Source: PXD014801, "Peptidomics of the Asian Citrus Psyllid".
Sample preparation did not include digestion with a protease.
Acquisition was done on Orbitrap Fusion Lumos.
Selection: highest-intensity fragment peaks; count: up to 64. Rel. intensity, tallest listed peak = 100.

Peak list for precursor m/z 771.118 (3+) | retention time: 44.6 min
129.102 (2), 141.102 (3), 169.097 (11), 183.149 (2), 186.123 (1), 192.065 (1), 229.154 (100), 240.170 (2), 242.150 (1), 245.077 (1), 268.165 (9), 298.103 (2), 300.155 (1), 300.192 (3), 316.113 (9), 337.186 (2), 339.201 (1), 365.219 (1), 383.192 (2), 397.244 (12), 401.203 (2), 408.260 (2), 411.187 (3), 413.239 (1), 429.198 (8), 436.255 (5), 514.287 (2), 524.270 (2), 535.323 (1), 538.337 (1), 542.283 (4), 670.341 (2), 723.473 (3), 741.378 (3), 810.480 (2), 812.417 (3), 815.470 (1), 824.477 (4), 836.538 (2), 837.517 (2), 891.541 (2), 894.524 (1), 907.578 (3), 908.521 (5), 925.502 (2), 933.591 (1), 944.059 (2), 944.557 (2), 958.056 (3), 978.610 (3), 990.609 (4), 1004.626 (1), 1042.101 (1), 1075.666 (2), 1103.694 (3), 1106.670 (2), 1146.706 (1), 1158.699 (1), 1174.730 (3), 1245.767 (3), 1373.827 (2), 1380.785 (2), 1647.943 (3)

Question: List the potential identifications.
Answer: EDALLQAALGKKAAPAVPAVPAPI
Chance of being right: 0.99
Other contenders: n/a

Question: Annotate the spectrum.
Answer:
y2: 229.15
y4: 397.24
int. AP: 169.10
int. PAV: 268.17
b3: 316.11
b4: 429.20
b19^2: 908.52
int. PAVPA: 436.26
b17^2: 824.48
b5: 542.28
b20^2: 958.06
int. AP-CO: 141.10
b17: 1647.94
b8: 812.42
b4-H2O: 411.19
y3: 300.19
b7: 741.38
a4: 401.20
b6: 670.34
b5-H2O: 524.27
a5: 514.29
b14: 1380.79
b9: 925.50
b3-H2O: 298.10
int. PAVPAV: 535.32
b2: 245.08
b22^2: 1042.10
int. DAL: 300.16
int. APAV: 339.20
int. DALL: 413.24
b17-H2O^2: 815.47
int. LQ: 242.15
int. GK: 186.12
int. PAVP: 365.22